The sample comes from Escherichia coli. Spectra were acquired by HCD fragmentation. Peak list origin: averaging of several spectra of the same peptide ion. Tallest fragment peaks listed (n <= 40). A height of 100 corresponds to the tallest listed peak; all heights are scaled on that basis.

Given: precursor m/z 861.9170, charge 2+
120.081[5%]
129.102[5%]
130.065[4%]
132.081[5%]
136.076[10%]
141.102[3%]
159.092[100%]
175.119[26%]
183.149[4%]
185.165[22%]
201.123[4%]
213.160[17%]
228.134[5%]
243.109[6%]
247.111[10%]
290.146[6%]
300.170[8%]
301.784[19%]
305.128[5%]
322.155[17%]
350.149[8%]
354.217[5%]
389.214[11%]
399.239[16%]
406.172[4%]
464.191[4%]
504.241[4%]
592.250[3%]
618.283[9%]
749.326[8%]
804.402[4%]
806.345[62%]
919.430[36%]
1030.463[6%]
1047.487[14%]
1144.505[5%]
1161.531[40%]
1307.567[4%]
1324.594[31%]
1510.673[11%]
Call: VLWYNQLGMNDVDR [confident]
PTMs: none
Formula: C76H115N21O23S
Monoisotopic mass: 1721.8195 Da
Cleavages seen: 12 of 13
Source protein: Phosphoenolpyruvate synthase (ppsA, P23538)
Position in protein: 10-23
Residues whose order the peaks leave open: V1-L2
Peak labels: 136.08 (Imm-Y), 159.09 (Imm-W), 175.12 (y1), 185.17 (a2), 213.16 (b2), 243.11 (internal-NQ), 290.15 (y2), 300.17 (internal-LW), 322.16 (internal-WY-CO), 350.15 (internal-WY), 389.21 (y3), 399.24 (b3), 406.17 (internal-YNQ), 464.19 (internal-WYN), 504.24 (y4), 592.25 (internal-WYNQ), 618.28 (y5), 749.33 (y6), 804.40 (b6), 806.35 (y7), 919.43 (y8), 1030.46 (y9-NH3), 1047.49 (y9), 1144.51 (y10-NH3), 1161.53 (y10), 1307.57 (y11-NH3), 1324.59 (y11), 1510.67 (y12)